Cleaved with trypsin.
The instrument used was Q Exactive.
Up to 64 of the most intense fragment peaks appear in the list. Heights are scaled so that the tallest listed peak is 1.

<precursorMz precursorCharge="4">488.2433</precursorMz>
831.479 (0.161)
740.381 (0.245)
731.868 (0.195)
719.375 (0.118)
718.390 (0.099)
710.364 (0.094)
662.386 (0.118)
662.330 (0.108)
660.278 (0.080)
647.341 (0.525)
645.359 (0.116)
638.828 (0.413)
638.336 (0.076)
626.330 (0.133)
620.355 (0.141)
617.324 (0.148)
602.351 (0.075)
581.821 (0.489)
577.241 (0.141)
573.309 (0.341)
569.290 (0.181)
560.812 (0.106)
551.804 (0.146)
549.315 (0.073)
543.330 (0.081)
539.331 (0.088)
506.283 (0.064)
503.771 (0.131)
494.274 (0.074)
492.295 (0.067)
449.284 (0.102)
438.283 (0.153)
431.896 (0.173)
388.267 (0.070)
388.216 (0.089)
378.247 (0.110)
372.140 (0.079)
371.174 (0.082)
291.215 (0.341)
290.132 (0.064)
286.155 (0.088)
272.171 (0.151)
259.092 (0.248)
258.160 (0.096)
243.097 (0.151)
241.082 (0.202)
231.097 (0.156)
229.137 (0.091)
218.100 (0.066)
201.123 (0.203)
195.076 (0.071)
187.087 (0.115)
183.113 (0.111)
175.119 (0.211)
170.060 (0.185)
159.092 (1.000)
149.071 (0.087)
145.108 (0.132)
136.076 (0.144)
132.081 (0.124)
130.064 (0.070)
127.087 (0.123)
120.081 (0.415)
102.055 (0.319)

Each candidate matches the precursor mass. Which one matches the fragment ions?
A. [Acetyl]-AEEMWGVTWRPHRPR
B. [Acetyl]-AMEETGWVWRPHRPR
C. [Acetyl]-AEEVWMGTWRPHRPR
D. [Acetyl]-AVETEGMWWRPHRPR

The answer is C. Ion types: b and y; matched: 5 for A, 5 for B, 10 for C and 3 for D.

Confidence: 99%
Assigned peaks: 175.119 = y1; 272.171 = y2; 662.386 = y5; 581.821 = y9++; 388.216 = y9+++; 647.341 = y10++; 431.896 = y10+++; 740.381 = y11++; 243.097 = b2; 372.140 = b3; 645.359 = y5-NH3; 494.274 = y7-NH3++; 573.309 = y9-NH3++; 638.336 = y10-H2O++; 638.828 = y10-NH3++; 731.868 = y11-NH3++; 231.097 = internal EE-CO; 241.082 = internal EE-H2O; 258.160 = internal VW-CO; 259.092 = internal EE; 286.155 = internal VW; 102.055 = E immonium; 159.092 = W immonium